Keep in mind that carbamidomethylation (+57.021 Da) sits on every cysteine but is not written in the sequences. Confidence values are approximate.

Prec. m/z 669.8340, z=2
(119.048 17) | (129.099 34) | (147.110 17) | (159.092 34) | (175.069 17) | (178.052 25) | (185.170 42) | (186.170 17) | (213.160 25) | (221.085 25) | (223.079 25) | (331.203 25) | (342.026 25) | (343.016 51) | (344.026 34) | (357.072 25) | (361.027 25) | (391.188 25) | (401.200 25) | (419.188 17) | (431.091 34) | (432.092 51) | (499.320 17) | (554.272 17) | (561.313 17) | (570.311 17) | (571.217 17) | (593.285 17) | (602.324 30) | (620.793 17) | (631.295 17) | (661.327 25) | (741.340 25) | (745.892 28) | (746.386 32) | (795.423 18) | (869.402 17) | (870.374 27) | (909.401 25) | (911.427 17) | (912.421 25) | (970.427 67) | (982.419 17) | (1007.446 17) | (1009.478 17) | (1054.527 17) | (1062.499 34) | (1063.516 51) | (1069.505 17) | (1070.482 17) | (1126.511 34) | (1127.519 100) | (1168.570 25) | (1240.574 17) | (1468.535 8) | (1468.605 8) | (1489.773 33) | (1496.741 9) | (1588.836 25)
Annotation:
| m/z | ion |
|---|---|
| 970.427 | y8 |
| 185.170 | a2 |
| 1126.511 | y10 |
| 746.386 | b7 |
| 213.160 | b2 |
| 331.203 | y3 |
| 661.327 | p-NH3 2+ |
| 593.285 | y5 |
| 1069.505 | y9 |
Interpretation: VLGVTEM[+15.9949]FDPSK (probable, 90%)
Mods: oxidation on M7 | Elemental formula: C59H95N13O20S | Calculated monoisotopic mass: 1337.6537 Da | Error: -0.2 ppm | Matched intensity: 19% | Bond coverage: 5 of 11 | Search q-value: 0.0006 | Stretches of unproven order: V1-L2, T5-M7, F8-D9, P10-K12

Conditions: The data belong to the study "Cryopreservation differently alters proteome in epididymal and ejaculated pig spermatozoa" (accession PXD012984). The origin of the sample is Sus scrofa domesticus. Sample details: material: spermatozoa. The peptides come from proteins digested with trypsin. Spectrometer: TripleTOF 5600.